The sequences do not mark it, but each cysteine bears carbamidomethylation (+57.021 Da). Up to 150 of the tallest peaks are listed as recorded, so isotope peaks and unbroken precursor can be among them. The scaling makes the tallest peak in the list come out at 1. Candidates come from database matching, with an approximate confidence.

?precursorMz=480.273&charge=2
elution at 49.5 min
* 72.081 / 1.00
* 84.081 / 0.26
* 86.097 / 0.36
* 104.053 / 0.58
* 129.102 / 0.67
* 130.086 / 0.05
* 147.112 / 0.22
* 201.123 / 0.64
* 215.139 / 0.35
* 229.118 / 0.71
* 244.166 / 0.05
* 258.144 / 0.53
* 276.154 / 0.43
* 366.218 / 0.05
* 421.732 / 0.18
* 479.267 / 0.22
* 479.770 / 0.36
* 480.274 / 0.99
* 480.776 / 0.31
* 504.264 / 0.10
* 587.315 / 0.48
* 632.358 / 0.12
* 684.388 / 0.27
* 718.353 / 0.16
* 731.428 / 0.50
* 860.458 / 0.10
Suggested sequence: VEVKLDEK
Assignment confidence: firm
PTMs: none | Molecular formula: C42H74N10O15 | Explained intensity: 76% | Protein match: serine-type D-Ala-D-Ala carboxypeptidase (dacA, Q88DM2) | Protein positions: 344-351 | Organism: Pseudomonas putida | Order not shown by the fragments: V1-E2, L5-D6
Fragment ions: 147.112 [y1], 276.154 [y2], 504.264 [y4], 632.358 [y5], 731.428 [y6], 366.218 [y6 2+], 229.118 [b2], 684.388 [b6], 129.102 [y1-H2O], 130.086 [y1-NH3], 258.144 [y2-H2O], 421.732 [y7-H2O 2+], 201.123 [a2], 480.274 [p 2+], 72.081 [immonium V], 84.081 [immonium K-NH3], 86.097 [immonium L/I], 480.776 [p 2+ 13C]

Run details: Biological source: Pseudomonas putida KT2440. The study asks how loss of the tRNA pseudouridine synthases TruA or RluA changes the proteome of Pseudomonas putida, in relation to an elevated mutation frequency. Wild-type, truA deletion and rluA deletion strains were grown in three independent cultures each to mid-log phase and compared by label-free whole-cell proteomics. Sample details: strain: PaW85 (KT2440 isogenic); material: whole cells; genotype: wild type; medium: M9 glucose + casamino acids; time: mid-log phase. Peptides were produced with trypsin as the protease. Instrument: LTQ Orbitrap XL.